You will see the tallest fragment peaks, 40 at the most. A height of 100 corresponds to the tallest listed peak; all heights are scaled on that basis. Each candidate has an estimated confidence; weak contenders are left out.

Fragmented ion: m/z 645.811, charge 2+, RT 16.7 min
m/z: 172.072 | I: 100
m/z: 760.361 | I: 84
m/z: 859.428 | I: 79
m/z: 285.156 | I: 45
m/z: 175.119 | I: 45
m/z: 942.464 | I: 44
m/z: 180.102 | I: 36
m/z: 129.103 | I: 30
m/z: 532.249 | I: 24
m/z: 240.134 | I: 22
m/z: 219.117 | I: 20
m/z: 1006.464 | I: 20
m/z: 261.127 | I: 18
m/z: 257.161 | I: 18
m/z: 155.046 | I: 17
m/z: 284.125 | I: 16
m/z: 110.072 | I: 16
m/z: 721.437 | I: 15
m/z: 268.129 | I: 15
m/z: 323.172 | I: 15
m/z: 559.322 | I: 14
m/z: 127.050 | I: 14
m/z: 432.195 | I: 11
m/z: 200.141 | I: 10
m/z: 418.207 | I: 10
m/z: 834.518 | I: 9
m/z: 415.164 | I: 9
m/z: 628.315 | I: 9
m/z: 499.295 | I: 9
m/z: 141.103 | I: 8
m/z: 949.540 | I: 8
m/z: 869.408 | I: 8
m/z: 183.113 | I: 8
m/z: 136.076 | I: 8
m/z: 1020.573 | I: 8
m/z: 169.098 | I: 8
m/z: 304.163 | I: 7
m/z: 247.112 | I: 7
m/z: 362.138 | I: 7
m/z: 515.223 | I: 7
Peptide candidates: {"GNIM[Oxidation]VDLNNER": "99%"}
Chemical formula: C51H87N17O20S; Theoretical neutral mass: 1289.6034 Da; Explained intensity: 70%; Backbone bonds with an ion: 9 of 10; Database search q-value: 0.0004; Organism: Nitrospira moscoviensis; Residues the ladder does not order: G1-N2
Annotation: 172.07 [b2], 760.36 [y6], 859.43 [y7], 285.16 [b3], 175.12 [y1], 942.46 [y8-CH4SO], 532.25 [y4], 219.12 [int M[Oxidation]V-CO], 1006.46 [y8], 261.13 [int IM[Oxidation]], 257.16 [a3], 155.05 [b2-NH3], 268.13 [b3-NH3], 323.17 [y5++], 432.20 [b4], 418.21 [y3], 415.16 [b4-NH3], 304.16 [y2], 247.11 [int M[Oxidation]V], 362.14 [int M[Oxidation]VD], 515.22 [y4-NH3]

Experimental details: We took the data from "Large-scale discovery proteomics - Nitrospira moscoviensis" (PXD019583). Sampled organism(s): Nitrospira moscoviensis. Sample details: strain: M-1; genome: NZ_CP011801.1; material: cells; medium: NOB mineral salts medium with nitrite; setting: membrane bioreactor, steady state; extract: membrane protein fraction (DDM solubilised). Peptides were produced with trypsin as the protease. The instrument in this experiment was Q Exactive.